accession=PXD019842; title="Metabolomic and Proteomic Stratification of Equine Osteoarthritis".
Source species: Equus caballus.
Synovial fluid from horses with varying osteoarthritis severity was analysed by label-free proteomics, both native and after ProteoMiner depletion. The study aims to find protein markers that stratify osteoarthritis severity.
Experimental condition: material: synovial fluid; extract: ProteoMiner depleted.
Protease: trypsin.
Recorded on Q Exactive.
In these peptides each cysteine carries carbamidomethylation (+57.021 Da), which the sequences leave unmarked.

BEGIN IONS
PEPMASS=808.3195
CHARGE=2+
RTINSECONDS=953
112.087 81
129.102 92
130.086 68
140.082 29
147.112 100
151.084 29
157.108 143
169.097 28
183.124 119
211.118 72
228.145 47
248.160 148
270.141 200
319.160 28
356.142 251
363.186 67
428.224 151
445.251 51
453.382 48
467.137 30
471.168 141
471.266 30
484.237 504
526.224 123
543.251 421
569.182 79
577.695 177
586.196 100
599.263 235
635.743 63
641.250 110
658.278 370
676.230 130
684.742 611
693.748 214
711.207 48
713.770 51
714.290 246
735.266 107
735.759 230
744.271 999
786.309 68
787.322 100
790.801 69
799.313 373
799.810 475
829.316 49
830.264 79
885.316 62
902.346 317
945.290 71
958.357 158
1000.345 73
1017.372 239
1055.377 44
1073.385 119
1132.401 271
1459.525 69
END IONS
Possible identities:
1. RAAEDDEDDDVDTK and a sodium ion in place of a proton (+21.982 Da), position not fixed by the fragments (0.90)
Neutral mass: 1614.624 Da
What each peak is:
112.087 imm. R-NH3
129.102 y1-H2O
130.086 y1-NH3
147.112 y1
211.118 b2-NH3
228.145 b2
248.160 y2
428.224 b4
467.137 DDVD(+21.98) internal
471.168 y8-NH3^2+
484.237 y4
526.224 b5-NH3
543.251 b5
586.196 y10-NH3^2+
599.263 y5
641.250 b6-NH3
658.278 b6
676.230 b12-NH3^2+
684.742 b12^2+
714.290 y6
735.266 b13^2+
787.322 b7
799.313 prec-H2O^2+
799.810 prec-NH3^2+
829.316 y7
885.316 b8-NH3
902.346 b8
958.357 y8
1000.345 b9-NH3
1017.372 b9
1055.377 y9-H2O
1073.385 y9
1132.401 b10
1459.525 y13